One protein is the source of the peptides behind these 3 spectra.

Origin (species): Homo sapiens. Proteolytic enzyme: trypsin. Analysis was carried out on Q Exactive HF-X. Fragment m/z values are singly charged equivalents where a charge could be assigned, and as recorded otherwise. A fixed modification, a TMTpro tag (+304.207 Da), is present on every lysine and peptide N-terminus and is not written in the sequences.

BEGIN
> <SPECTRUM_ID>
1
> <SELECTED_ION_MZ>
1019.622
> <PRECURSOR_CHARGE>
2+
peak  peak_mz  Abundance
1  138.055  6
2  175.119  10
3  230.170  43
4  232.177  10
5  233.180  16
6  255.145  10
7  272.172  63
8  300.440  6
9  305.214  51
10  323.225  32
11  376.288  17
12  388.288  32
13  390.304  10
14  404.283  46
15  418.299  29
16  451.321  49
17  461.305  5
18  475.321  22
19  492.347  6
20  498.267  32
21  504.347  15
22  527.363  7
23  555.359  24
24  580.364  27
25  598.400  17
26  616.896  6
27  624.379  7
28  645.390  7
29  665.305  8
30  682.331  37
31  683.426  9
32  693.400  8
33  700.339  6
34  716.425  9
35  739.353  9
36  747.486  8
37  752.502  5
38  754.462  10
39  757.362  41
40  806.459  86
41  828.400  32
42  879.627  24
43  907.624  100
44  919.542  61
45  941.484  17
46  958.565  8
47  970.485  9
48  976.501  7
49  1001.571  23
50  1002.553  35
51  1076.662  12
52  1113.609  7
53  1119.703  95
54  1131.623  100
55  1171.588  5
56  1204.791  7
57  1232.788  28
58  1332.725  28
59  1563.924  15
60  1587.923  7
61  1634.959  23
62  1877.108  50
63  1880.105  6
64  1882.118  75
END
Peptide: VAKPDLPEEK [near certain, 99%]
Fragment matches: 305.214 -> tag ion; 376.288 -> a1; 404.283 -> b1; 451.321 -> y1; 475.321 -> b2; 504.347 -> int. AK; 580.364 -> y2; 616.896 -> b6 2+; 645.390 -> int. KPD; 716.425 -> int. AKPD; 806.459 -> y4; 879.627 -> a3; 907.624 -> b3; 919.542 -> y5; 1113.609 -> y7-H2O; 1119.703 -> b5; 1131.623 -> y7; 1204.791 -> a6; 1232.788 -> b6; 1563.924 -> y8; 1587.923 -> b9; 1634.959 -> y9

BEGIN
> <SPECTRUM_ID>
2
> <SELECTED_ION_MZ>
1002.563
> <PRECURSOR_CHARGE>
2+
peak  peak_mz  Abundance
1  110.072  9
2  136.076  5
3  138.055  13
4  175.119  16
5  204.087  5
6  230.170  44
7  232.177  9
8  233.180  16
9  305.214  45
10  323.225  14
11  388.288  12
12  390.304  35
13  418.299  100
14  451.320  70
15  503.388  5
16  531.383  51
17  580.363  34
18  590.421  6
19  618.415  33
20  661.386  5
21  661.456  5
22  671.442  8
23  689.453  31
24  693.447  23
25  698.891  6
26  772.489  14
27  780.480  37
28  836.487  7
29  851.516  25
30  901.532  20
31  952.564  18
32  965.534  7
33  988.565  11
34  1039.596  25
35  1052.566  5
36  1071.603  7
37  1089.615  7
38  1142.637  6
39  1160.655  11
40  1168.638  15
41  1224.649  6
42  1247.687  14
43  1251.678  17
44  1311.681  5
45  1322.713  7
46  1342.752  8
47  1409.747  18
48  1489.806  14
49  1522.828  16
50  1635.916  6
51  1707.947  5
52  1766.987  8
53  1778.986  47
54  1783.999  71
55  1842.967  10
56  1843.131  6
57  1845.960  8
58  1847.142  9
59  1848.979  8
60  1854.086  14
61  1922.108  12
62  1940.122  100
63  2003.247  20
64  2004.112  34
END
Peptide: LLSAM(+15.99)ESTASLEK [near certain, 99%]
Fragment matches: 305.214 -> tag ion; 390.304 -> a1; 418.299 -> b1; 451.320 -> y1; 503.388 -> a2; 531.383 -> b2; 580.363 -> y2; 590.421 -> a3; 618.415 -> b3; 661.456 -> a4; 671.442 -> b4-H2O; 689.453 -> b4; 693.447 -> y3; 772.489 -> b5-CH4SO; 780.480 -> y4; 836.487 -> b5; 851.516 -> y5; 901.532 -> b6-CH4SO; 952.564 -> y6; 965.534 -> b6; 988.565 -> b7-CH4SO; 1039.596 -> y7; 1052.566 -> b7; 1089.615 -> b8-CH4SO; 1160.655 -> b9-CH4SO; 1168.638 -> y8; 1224.649 -> b9; 1247.687 -> b10-CH4SO; 1251.678 -> y9-CH4SO; 1311.681 -> b10; 1322.713 -> y10-CH4SO; 1409.747 -> y11-CH4SO; 1489.806 -> b12-CH4SO; 1522.828 -> y12-CH4SO; 2004.112 -> precursor

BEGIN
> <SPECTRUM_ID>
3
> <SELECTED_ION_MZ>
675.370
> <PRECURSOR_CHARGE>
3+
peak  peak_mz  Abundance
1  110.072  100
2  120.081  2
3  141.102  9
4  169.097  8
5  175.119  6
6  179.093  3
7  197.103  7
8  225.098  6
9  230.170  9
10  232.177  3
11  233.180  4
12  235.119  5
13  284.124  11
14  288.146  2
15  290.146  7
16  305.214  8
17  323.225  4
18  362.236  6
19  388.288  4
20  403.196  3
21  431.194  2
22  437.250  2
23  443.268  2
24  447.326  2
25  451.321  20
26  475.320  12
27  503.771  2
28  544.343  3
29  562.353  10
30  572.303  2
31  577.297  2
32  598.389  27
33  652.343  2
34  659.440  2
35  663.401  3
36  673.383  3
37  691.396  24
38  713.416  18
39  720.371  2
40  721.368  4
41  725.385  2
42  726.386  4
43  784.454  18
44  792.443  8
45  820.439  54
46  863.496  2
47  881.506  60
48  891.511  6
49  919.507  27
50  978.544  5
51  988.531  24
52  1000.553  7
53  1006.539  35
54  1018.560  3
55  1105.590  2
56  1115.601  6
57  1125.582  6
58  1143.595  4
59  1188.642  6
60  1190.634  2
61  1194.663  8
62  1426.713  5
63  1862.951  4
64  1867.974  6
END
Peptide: GLSEEVSHPADFK [near certain, 99%]
Fragment matches: 110.072 -> imm(H); 120.081 -> imm(F); 141.102 -> int. PA-CO; 169.097 -> int. PA; 197.103 -> int. SH-CO; 225.098 -> int. SH; 235.119 -> int. HP; 284.124 -> int. PAD; 305.214 -> tag ion; 362.236 -> b1; 431.194 -> int. PADF; 447.326 -> a2; 451.321 -> y1; 475.320 -> b2; 544.343 -> b3-H2O; 562.353 -> b3; 572.303 -> b8 2+; 598.389 -> y2; 663.401 -> a4; 673.383 -> b4-H2O; 691.396 -> b4; 713.416 -> y3; 784.454 -> y4; 792.443 -> a5; 820.439 -> b5; 863.496 -> y5-H2O; 881.506 -> y5; 891.511 -> a6; 919.507 -> b6; 978.544 -> a7; 988.531 -> b7-H2O; 1000.553 -> y6-H2O; 1006.539 -> b7; 1018.560 -> y6; 1105.590 -> y7; 1115.601 -> a8; 1125.582 -> b8-H2O; 1143.595 -> b8; 1426.713 -> b11

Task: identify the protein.
Cardiomyopathy-associated protein 5 (CMYA5, Q8N3K9).